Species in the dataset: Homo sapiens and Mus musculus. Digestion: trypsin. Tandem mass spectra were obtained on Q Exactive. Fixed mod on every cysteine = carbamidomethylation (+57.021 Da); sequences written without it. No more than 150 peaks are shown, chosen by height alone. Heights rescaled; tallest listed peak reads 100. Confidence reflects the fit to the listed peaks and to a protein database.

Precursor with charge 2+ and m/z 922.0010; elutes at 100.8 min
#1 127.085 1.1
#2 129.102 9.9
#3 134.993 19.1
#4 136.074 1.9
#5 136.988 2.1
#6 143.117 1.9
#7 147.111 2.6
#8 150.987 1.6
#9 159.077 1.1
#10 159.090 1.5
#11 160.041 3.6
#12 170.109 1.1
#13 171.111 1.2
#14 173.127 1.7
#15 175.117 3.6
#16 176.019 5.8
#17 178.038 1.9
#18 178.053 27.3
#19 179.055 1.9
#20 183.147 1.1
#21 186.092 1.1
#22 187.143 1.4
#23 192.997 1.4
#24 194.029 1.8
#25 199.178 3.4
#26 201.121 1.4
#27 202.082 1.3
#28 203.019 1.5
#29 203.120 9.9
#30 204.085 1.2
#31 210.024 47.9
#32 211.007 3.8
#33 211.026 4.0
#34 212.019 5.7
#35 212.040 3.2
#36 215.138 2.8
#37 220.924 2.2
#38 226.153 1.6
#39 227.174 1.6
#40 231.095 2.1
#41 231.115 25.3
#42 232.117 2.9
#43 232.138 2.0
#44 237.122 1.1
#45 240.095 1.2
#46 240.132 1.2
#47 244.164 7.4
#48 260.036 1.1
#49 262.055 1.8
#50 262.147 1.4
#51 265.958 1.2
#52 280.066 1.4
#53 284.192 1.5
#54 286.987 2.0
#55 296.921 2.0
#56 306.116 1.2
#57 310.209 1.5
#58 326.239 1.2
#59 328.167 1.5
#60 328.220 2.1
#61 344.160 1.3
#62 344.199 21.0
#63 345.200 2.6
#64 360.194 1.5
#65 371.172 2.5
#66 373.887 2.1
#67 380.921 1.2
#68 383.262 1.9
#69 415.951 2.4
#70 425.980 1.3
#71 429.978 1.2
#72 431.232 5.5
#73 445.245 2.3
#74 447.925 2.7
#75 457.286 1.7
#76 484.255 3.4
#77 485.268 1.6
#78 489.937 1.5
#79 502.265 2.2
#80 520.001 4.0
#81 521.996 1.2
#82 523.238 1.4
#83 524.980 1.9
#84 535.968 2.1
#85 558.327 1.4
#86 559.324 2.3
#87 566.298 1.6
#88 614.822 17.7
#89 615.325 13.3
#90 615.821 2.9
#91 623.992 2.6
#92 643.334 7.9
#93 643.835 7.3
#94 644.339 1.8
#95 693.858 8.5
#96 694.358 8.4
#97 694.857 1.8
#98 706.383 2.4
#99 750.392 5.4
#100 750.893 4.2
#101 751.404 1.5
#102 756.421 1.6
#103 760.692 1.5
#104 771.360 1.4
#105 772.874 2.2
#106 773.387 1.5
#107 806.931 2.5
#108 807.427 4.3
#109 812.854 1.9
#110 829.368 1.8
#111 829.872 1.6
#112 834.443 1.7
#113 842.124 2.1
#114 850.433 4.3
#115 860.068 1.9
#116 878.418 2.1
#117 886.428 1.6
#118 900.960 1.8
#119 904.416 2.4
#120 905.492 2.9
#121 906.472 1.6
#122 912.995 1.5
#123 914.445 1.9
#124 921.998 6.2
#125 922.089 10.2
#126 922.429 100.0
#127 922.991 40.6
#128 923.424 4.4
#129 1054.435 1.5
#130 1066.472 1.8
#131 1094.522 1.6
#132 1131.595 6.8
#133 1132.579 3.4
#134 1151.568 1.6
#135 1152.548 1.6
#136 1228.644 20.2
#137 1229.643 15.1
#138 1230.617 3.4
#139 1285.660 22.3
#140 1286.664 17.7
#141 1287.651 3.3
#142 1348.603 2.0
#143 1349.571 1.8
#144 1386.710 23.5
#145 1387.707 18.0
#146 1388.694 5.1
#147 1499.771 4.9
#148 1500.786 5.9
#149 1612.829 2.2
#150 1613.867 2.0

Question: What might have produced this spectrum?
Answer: MVIITGPPEAQFKAQGR (99%)

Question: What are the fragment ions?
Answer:
ion	m/z
internal-TG	159.077
y1	175.117
internal-IT-CO	187.143
internal-II-CO	199.178
a2	203.120
internal-IT	215.138
internal-II	227.174
b2	231.115
b2 M+1	232.117
y2	232.138
internal-IIT-H2O	310.209
internal-IIT	328.220
b3	344.199
b3 M+1	345.200
y3	360.194
y4	431.232
b4	457.286
b5	558.327
y5	559.324
y10++	566.298
y11++	614.822
y11++ M+1	615.325
y11++ M+2	615.821
y12++	643.334
y12++ M+1	643.835
y12++ M+2	644.339
y13++	693.858
y13++ M+1	694.358
y13++ M+2	694.857
y6	706.383
y14++	750.392
y14++ M+1	750.893
y15++	806.931
y15++ M+1	807.427
y7	834.443
y8	905.492
p-H2O++	912.995
p++	921.998
y10	1131.595
y11	1228.644
y11 M+1	1229.643
y12	1285.660
y12 M+1	1286.664
y13	1386.710
y13 M+1	1387.707
y14	1499.771
y14 M+1	1500.786